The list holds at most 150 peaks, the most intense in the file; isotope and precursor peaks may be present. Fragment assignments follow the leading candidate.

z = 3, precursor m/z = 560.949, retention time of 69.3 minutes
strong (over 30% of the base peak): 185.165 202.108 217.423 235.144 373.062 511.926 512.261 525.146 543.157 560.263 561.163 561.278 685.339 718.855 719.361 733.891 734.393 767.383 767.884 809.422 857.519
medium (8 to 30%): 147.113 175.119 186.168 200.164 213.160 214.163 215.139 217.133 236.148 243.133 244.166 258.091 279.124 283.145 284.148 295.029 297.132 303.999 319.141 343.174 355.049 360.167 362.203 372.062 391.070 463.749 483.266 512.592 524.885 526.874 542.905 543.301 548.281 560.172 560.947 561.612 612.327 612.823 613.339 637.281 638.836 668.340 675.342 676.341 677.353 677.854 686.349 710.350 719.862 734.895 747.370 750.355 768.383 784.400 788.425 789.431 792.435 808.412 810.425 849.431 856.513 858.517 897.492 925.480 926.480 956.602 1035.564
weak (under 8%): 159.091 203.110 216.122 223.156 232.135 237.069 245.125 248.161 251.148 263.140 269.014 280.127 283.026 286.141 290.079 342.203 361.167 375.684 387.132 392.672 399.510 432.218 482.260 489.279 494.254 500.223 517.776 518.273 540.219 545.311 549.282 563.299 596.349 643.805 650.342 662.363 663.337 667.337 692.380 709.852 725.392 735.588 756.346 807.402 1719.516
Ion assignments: 147.113: y1+ +K, 248.161: y2+ +T, 362.203: y3+ +N, 548.281: y4+ +W, 685.339: y5+ +H, 343.174: y5++, 784.400: y6+ +V, 897.492: y7+ +L, 517.776: y8++ +H, 638.836: y10++ +EL, 718.855: y11++ +C[+57.0215], 767.383: y12++ +P, 511.926: y12+++, 245.125: b2+ +FP, 392.672: b6++, 667.337: y5-H2O+, 709.852: y11-H2O++, 710.350: y11-NH3++, 217.133: a2+, 560.947: prec+++, 159.091: imm W, 512.261: y12+++ isotope, 512.592: y12+++ 2nd isotope, 518.273: y8++ isotope, 549.282: y4+ isotope, 719.361: y11++ isotope, 719.862: y11++ 2nd isotope, 767.884: y12++ isotope, 768.383: y12++ 2nd isotope
Call: FPC[+57.0215]ELHLVHWNTK, very high
PTMs: carbamidomethylation on C3
Molecular formula: C78H113N21O19S
Calculated mass: 1679.8242 Da
Intensity explained: 27%
Bonds covered: 11 of 12
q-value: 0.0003
From protein: Carbonic anhydrase (cahz, Q92051)
Residues: 114-126
Precursor neutral mass: 1679.825 Da

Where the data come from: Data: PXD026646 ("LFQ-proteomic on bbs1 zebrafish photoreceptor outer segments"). Origin (species): Danio rerio. Outer segments isolated from dissected retinae, sucrose gradient enrichment, iST kit digestion (trypsin), iRT spike-in; nanoLC C18 (M-Class) on Q Exactive HF-X, DDA top20 HCD, label-free quantification. Sample details: material: photoreceptor outer segments (retina); genotype: wild type sibling; time: adult, 5 months; extract: sucrose gradient enriched outer segments. Digestion of the proteins employed trypsin. Method used for fragmentation: HCD.